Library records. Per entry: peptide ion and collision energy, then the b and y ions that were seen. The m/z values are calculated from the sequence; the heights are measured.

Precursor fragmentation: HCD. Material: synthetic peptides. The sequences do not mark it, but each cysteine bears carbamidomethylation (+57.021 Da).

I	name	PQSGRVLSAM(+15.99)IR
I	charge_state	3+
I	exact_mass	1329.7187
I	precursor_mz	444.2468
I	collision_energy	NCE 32
# peak_mz	RA	ion
617.34	100	y11++
553.31	80	y10++
175.12	26	y1
226.12	21	b2
593.31	15	y5
263.64	7	b5++
706.39	6	y6
288.20	5	y2
509.79	5	y9++
506.28	5	y4
805.46	4	y7
435.24	2	y3
369.72	1	b7++
448.75	1	b9++
313.15	1	b3
625.34	1	b6
413.23	1	b8++
370.17	1	b4

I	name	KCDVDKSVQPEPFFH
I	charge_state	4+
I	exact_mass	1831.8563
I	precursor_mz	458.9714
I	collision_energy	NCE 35
# peak_mz	RA	ion
156.08	100	y1
547.27	63	y4
303.15	48	y2
618.26	23	b5
466.73	21	b8++
274.14	15	y4++
450.21	14	y3
530.76	12	b9++
503.23	9	b4
404.16	7	b3
417.19	6	b7++
746.35	6	b6
451.21	4	y7++
387.18	4	y6++
289.13	3	b2
773.36	3	y6
579.28	2	b10++
444.22	2	y11+++
833.38	2	b7

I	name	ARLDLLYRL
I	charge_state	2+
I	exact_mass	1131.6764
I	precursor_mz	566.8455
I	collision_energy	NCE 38
# peak_mz	RA	ion
456.26	100	b4
564.35	66	y4
682.42	62	b6
569.34	57	b5
792.46	53	y6
677.43	48	y5
905.55	29	y7
228.15	27	b2
451.27	25	y3
501.30	19	b8++
845.49	17	b7
288.20	9	y2
132.10	7	y1
341.23	5	b3
531.33	4	y8++
341.72	1	b6++
285.17	1	b5++
228.63	1	b4++
453.28	1	y7++
423.25	1	b7++

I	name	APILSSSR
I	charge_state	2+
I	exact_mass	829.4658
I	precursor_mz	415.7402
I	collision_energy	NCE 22
# peak_mz	RA	ion
380.22	100	y7++
549.30	59	y5
436.22	45	y4
662.38	41	y6
169.10	26	b2
282.18	21	b3
395.27	13	b4
331.70	7	y6++
349.18	6	y3
759.44	4	y7
482.30	2	b5
175.12	1	y1
569.33	1	b6
262.15	1	y2

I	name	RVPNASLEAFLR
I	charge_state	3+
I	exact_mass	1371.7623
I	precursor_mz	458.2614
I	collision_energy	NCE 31
# peak_mz	RA	ion
635.35	100	y5
506.31	76	y4
625.34	56	b6
467.27	49	b4
538.31	46	b5
748.44	38	y6
435.27	28	y3
175.12	23	y1
256.18	16	b2
738.43	15	b7
288.20	13	y2
835.47	12	y7
269.66	6	b5++
867.47	6	b8
313.17	5	b6++
234.14	5	b4++
218.14	3	y3++
434.24	2	b8++
374.72	1	y6++
369.72	1	b7++

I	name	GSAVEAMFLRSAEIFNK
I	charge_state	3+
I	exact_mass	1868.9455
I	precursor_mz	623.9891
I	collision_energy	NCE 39
# peak_mz	RA	ion
261.16	100	y2
261.16	100	y4++
147.11	97	y1
906.44	62	b9
408.22	41	y3
778.40	40	y13++
216.10	34	b3
145.06	26	b2
713.88	20	y12++
315.17	17	b4
964.52	16	y8
1224.67	14	y10
1149.57	13	b11
612.84	13	y10++
827.93	11	y14++
678.36	11	y11++
1355.71	11	y11
521.31	11	y4
131.08	10	y2++
808.42	10	y7
1426.75	8	y12
863.45	7	y15++
650.35	7	y5

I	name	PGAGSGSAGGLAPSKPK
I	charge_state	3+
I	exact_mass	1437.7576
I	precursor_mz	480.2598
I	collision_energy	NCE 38
# peak_mz	RA	ion
556.35	100	y5
244.17	56	y2
278.68	42	y5++
627.38	37	y6
699.31	24	b10
459.29	21	y4
514.23	16	b7
372.26	15	y3
226.12	14	b3
147.11	13	y1
155.08	13	b2
314.19	12	y6++
854.51	11	y9
812.39	10	b11
283.14	8	b4
370.17	6	b5
427.19	6	b6
585.26	5	b8
797.49	5	y8
740.47	4	y7
925.55	3	y10
642.28	2	b9

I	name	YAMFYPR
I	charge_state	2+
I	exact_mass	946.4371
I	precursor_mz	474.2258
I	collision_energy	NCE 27
# peak_mz	RA	ion
713.34	100	y5
582.30	55	y4
235.11	49	b2
784.38	41	y6
435.24	26	y3
272.17	9	y2
357.18	8	y5++
366.15	5	b3
175.12	3	y1

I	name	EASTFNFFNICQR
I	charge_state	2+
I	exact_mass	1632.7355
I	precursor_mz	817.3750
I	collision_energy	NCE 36
# peak_mz	RA	ion
837.40	100	y6
690.34	77	y5
1245.58	64	y9
463.21	60	y3
1098.51	56	y8
984.47	49	y7
175.12	47	y1
576.29	33	y4
201.09	31	b2
303.18	21	y2

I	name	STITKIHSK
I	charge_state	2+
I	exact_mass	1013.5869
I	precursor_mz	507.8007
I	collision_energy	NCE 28
# peak_mz	RA	ion
713.43	100	y6
826.51	61	y7
413.76	53	y7++
147.11	43	y1
189.09	38	b2
612.38	32	y5
234.14	32	y2
464.28	28	y8++
484.29	28	y4
371.20	24	y3
868.49	17	b8
781.46	15	b7
644.40	13	b6
403.22	12	b4
357.22	9	y6++
302.17	5	b3
434.75	5	b8++
391.23	4	b7++